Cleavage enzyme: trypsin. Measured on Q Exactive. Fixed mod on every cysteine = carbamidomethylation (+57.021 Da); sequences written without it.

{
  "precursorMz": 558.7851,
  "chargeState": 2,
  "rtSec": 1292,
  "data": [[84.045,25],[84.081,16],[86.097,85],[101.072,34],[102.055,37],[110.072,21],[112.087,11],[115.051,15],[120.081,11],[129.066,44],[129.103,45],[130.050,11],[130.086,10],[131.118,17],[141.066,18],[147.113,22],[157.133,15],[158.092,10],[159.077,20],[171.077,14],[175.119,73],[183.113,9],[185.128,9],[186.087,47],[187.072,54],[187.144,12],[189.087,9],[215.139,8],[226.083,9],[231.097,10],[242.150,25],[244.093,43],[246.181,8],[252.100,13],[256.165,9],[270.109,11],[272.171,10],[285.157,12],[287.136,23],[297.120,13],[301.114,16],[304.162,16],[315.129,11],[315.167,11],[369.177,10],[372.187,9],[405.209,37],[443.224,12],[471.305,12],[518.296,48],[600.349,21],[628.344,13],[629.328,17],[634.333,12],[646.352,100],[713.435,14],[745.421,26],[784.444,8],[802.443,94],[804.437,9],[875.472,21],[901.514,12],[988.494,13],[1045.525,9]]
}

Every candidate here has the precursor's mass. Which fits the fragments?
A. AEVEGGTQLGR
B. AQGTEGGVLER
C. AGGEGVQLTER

The answer is C, AGGEGVQLTER. The b and y ion matches total 2 for A, 3 for B and 11 for C.

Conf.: 99%
Annotated peaks:
* 646.352 = y5
* 802.443 = y7
* 86.097 = imm L/I
* 175.119 = y1
* 187.072 = internal GE
* 518.296 = y4
* 186.087 = b3
* 129.066 = b2
* 244.093 = internal GGE
* 405.209 = y3
* 102.055 = imm E
* 101.072 = a2
* 745.421 = y6
* 242.150 = internal QL
* 84.045 = imm E-H2O
* 287.136 = y2-NH3
* 159.077 = internal GE-CO
* 629.328 = y5-NH3
* 301.114 = internal GGEG
* 304.162 = y2
* 115.051 = internal GG
* 628.344 = y5-H2O
* 297.120 = b4-H2O
* 187.144 = internal LT-CO
* 285.157 = internal GVQ
* 112.087 = imm R-NH3
* 315.129 = b4
* 315.167 = y5-NH3²⁺
* 158.092 = a3
* 231.097 = internal TE
* 226.083 = internal GGE-H2O
* 1045.525 = y10
* 215.139 = internal LT